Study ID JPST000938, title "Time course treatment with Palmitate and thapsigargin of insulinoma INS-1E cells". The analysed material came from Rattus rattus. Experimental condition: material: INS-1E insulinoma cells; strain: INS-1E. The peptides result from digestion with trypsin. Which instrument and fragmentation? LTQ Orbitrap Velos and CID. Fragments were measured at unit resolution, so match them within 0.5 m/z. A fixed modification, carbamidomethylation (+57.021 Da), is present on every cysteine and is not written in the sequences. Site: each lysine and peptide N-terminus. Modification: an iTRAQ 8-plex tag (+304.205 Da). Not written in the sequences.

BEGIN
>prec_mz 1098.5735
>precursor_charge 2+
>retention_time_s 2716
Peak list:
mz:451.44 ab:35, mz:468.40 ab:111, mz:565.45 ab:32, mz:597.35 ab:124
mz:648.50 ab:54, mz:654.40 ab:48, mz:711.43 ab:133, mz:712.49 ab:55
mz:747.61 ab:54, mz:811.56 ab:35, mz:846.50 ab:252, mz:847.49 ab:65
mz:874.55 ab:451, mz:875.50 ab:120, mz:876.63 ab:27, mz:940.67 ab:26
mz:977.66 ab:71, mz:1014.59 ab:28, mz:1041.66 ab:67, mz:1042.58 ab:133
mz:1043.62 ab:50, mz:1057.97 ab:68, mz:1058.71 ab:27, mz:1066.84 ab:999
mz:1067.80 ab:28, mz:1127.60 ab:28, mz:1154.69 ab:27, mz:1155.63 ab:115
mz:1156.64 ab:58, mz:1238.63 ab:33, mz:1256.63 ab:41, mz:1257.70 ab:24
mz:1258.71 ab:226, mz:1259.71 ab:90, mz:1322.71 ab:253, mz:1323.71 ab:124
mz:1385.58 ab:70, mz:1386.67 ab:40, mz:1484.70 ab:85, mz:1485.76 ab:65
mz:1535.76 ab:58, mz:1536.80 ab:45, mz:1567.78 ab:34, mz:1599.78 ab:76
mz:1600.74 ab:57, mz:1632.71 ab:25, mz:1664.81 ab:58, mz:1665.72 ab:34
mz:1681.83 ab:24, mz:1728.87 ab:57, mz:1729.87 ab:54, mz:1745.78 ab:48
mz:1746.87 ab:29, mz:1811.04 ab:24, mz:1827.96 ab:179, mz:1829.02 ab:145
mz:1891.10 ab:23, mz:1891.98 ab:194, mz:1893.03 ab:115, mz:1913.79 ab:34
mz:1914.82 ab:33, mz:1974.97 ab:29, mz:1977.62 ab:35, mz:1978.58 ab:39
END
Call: YEGGYPALTEVM(ox)NK
Chance of being right: 99%
Modifications: oxidation on M12 | Molecular formula: C84[13C]14H154N22[15N]2O30S | Theoretical neutral mass: 2195.1394 Da | Mass error: -3.2 ppm | Intensity explained: 47% | Source protein: Glioblastoma amplified sequence (Nipsnap2, Q5RK08) | Measured neutral mass: 2195.132 Da | Residues the ladder does not order: P6-A7
Peak annotations:
451.44 → y1 +K
565.45 → y2 +N
811.56 → y4 +VM(ox)
940.67 → y5 +E
1041.66 → y6 +T
1154.69 → y7 +L
1322.71 → y9 +PA
1599.78 → y12 +GGY
468.40 → b1 +Y
597.35 → b2 +E
654.40 → b3 +G
711.43 → b4 +G
874.55 → b5 +Y
1042.58 → b7 +PA
1155.63 → b8 +L
1256.63 → b9 +T
1385.58 → b10 +E
1484.70 → b11 +V
1745.78 → b13 +M(ox)N
1238.63 → b9-H2O
846.50 → a5
1014.59 → a7
1127.60 → a8
875.50 → b5 M+1
1043.62 → b7 M+1
1156.64 → b8 M+1
1257.70 → b9 M+1
1323.71 → y9 M+1
1386.67 → b10 M+1
1600.74 → y12 M+1
1746.87 → b13 M+1